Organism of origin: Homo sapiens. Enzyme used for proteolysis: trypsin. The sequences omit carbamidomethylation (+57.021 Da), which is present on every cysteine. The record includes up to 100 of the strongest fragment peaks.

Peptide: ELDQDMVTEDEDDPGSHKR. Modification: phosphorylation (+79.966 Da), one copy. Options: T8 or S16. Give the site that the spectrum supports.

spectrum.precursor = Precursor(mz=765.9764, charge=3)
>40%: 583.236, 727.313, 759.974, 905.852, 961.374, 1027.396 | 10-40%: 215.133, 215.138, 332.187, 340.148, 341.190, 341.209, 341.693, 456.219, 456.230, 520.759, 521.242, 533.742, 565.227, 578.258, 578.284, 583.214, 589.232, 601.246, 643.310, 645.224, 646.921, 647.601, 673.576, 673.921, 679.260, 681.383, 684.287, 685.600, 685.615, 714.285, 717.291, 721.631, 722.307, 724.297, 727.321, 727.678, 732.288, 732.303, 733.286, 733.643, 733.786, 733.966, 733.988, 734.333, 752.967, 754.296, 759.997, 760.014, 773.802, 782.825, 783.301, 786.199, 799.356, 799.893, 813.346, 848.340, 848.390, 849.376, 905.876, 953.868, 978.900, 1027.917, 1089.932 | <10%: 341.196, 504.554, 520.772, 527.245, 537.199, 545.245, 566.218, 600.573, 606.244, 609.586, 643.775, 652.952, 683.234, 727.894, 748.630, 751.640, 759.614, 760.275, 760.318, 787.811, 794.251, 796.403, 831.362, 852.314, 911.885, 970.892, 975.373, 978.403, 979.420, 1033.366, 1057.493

The peptide is ELDQDMVT(ph)EDEDDPGSHKR; the site is T8. The assignment to T8 agrees with y8^2 at 456.219, y10^2 at 578.258 and y6 at 681.383, while the assignment to S16 does not.

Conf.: confident, 99%
Labelled peaks: 215.138 (a2), 332.187 (y6-18^2), 340.148 (b3-18), 341.190 (y6^2), 456.219 (y8^2), 578.258 (y10^2), 583.236 (b5-18), 601.246 (b5), 646.921 (y16^3), 681.383 (y6), 684.287 (y12-98^2), 714.285 (b6-18), 732.288 (b6), 733.286 (y12^2), 733.786 (y12^2 M+1), 759.974 (precursor-18^3), 773.802 (y13-18^2), 782.825 (y13^2), 796.403 (y7), 799.356 (y14-98^2), 813.346 (b7-18), 831.362 (b7), 848.340 (y14^2), 905.852 (y15^2), 961.374 (y16-17^2), 978.403 (y17-98^2), 1027.396 (y17^2)